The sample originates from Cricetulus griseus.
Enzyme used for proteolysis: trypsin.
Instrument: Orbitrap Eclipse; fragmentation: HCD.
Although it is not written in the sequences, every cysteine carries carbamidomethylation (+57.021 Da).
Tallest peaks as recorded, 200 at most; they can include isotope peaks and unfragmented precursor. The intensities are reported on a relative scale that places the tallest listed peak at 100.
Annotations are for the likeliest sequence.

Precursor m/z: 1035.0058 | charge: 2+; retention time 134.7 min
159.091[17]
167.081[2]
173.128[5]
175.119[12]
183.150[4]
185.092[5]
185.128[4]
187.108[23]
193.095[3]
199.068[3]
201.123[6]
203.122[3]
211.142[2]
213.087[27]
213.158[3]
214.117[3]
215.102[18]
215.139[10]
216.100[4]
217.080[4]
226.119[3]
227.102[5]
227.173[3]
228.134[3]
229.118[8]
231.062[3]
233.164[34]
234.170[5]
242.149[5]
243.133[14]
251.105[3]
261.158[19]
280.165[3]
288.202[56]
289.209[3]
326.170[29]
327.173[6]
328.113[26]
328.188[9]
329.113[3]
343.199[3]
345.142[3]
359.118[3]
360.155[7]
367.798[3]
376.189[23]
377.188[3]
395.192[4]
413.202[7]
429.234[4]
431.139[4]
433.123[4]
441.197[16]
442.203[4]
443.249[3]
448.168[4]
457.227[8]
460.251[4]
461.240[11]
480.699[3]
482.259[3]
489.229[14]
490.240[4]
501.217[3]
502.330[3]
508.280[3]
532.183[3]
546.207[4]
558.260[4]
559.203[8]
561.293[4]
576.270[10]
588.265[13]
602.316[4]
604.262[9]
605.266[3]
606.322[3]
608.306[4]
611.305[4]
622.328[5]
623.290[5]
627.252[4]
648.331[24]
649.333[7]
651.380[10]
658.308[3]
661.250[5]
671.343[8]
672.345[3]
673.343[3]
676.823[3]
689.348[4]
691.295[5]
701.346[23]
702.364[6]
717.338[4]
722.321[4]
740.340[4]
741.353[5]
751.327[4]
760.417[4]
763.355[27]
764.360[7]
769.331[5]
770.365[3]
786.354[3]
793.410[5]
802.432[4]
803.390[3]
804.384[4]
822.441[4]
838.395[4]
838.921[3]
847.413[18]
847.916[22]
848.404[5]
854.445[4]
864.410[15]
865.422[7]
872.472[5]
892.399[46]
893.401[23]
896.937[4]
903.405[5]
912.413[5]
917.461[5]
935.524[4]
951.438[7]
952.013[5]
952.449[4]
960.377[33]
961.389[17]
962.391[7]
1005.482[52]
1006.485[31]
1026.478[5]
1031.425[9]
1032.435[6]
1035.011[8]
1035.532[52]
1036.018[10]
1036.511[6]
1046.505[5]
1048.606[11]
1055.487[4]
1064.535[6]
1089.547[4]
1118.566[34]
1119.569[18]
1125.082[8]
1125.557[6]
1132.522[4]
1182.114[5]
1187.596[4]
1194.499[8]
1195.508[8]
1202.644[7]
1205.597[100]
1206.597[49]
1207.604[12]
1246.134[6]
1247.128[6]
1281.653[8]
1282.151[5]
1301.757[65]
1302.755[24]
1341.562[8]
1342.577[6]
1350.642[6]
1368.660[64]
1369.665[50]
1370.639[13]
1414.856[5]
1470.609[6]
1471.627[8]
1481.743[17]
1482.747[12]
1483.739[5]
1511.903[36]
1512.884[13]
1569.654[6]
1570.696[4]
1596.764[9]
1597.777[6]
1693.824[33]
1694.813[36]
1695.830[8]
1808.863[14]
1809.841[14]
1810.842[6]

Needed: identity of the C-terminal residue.
Arginine, symbol R.

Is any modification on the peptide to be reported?
No modification to report.

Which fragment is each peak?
[(175.12, "y1"), (288.20, "y2"), (460.25, "y4"), (561.29, "y5"), (648.33, "y6"), (763.36, "y7"), (892.40, "y8"), (1005.48, "y9"), (1118.57, "y10"), (1205.60, "y11"), (1368.66, "y12"), (1481.74, "y13"), (1596.76, "y14"), (1693.82, "y15"), (847.41, "y15++"), (1808.86, "y16"), (261.16, "b2"), (376.19, "b3"), (588.27, "b5"), (701.35, "b6"), (864.41, "b7"), (951.44, "b8"), (1064.54, "b9"), (1187.60, "y11-H2O"), (1350.64, "y12-H2O"), (233.16, "a2"), (1035.01, "parent++"), (173.13, "internal SL-CO"), (185.09, "internal DP-CO"), (201.12, "internal SL"), (213.09, "internal DP"), (215.14, "internal LE-CO"), (227.17, "internal LL"), (229.12, "internal LD"), (243.13, "internal LE"), (326.17, "internal LDP"), (328.11, "internal DPD"), (441.20, "internal LDPD"), (443.25, "internal SLLE"), (689.35, "internal PDLYSL"), (234.17, "a2 isotope"), (289.21, "y2 isotope"), (327.17, "internal LDP isotope"), (329.11, "internal DPD isotope"), (442.20, "internal LDPD isotope"), (649.33, "y6 isotope"), (764.36, "y7 isotope"), (847.92, "y15++ isotope"), (893.40, "y8 isotope"), (952.45, "b8 isotope"), (1006.49, "y9 isotope"), (1119.57, "y10 isotope"), (1206.60, "y11 isotope"), (1207.60, "y11 2nd isotope"), (1369.67, "y12 isotope"), (1482.75, "y13 isotope"), (1483.74, "y13 2nd isotope"), (1597.78, "y14 isotope"), (1694.81, "y15 isotope"), (1695.83, "y15 2nd isotope")]

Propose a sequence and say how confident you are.
FLDPDLYSLLEDSTGDLR
Confidence in the match: 99%

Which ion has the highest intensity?
Ion y11 is the peak at m/z 1205.597: the last 11 residues (SLLEDSTGDLR), charge 1+.

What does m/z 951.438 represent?
Identity of m/z 951.438: b8 - the first 8 residues (FLDPDLYS), charge 1+.